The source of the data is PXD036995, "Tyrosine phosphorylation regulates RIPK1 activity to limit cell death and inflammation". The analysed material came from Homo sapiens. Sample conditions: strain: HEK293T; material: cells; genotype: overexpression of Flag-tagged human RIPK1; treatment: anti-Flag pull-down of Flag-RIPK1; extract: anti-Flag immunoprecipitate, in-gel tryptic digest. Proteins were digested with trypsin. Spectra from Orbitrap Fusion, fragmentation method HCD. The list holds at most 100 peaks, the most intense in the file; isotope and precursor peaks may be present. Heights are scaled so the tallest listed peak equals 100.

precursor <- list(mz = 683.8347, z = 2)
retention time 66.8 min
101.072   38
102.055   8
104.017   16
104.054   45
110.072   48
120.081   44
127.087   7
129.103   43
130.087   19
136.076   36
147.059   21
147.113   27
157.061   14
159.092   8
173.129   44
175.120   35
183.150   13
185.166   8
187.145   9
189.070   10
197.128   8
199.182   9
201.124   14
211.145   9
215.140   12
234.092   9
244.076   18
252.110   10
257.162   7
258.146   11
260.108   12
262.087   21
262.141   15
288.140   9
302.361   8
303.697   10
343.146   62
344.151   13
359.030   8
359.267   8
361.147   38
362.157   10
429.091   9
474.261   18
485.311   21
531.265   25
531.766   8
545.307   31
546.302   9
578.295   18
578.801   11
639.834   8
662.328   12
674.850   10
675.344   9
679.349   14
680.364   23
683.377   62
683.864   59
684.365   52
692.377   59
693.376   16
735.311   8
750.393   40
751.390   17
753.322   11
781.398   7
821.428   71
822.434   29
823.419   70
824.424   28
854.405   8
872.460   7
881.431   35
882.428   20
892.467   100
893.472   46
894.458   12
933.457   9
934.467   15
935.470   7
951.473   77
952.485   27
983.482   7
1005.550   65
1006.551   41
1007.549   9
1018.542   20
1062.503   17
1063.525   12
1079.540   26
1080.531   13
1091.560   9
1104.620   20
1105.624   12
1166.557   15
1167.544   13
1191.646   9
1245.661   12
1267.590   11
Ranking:
#1 VGMQQMFALGER: 0.99
Formula: C58H95N17O17S2; Calculated mass: 1365.6533 Da; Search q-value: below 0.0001; From protein: Lysophosphatidic acid phosphatase type 6 (ACP6, Q9NPH0); Position in protein: 127-138; Order taken from the database: G2-M3, L9-G10
Peak assignments:
Imm-Q 101.072
Imm-E 102.055
Imm-M 104.054
Imm-F 120.081
a2 129.103
y1 175.120
b3 288.140
y4 474.261
y9-H2O++ 531.265
y9-H2O++ iso1 531.766
y5 545.307
y6 692.377
y6 iso1 693.376
y7 823.419
y7 iso1 824.424
y8-H2O 933.457
y8-NH3 934.467
y8-NH3 iso1 935.470
y8 951.473
y9-NH3 1062.503
b10 1063.525
y9 1079.540
y11 1267.590